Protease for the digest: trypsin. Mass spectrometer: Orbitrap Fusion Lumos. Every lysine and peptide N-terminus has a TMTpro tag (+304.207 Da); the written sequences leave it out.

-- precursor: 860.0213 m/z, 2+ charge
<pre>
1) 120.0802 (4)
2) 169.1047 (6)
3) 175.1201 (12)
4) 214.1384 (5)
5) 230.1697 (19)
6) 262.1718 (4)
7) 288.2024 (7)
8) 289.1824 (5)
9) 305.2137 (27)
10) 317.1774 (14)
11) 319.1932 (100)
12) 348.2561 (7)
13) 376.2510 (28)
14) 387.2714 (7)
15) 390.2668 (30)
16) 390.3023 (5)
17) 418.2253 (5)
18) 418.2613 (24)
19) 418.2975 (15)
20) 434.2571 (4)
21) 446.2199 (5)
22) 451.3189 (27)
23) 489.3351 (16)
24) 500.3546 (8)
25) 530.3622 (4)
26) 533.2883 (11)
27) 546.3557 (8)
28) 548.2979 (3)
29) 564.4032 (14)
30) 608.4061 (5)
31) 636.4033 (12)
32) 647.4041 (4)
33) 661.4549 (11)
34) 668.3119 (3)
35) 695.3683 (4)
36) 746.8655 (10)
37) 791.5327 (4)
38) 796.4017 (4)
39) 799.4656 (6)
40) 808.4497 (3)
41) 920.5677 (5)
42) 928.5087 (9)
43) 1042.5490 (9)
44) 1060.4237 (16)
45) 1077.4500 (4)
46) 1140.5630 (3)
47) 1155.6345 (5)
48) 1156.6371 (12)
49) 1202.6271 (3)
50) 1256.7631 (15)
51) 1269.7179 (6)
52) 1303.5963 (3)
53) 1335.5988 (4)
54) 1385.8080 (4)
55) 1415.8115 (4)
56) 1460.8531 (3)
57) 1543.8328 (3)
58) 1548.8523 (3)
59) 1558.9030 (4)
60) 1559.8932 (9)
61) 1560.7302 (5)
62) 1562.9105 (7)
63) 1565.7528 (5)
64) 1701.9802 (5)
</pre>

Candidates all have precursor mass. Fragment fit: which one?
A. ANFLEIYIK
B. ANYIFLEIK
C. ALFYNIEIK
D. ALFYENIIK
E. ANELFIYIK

D

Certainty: 99%
Peak annotations: b1 at 376.2510; y1 at 451.3189; whole tag at 305.2137; b2 at 489.3351; y2 at 564.4032; b3 at 636.4033; b6 at 1042.5490; b5 at 928.5087; a1 at 348.2561; b4 at 799.4656; y5 at 920.5677; a3 at 608.4061; b7 at 1155.6345; y4 at 791.5327; Imm-F at 120.0802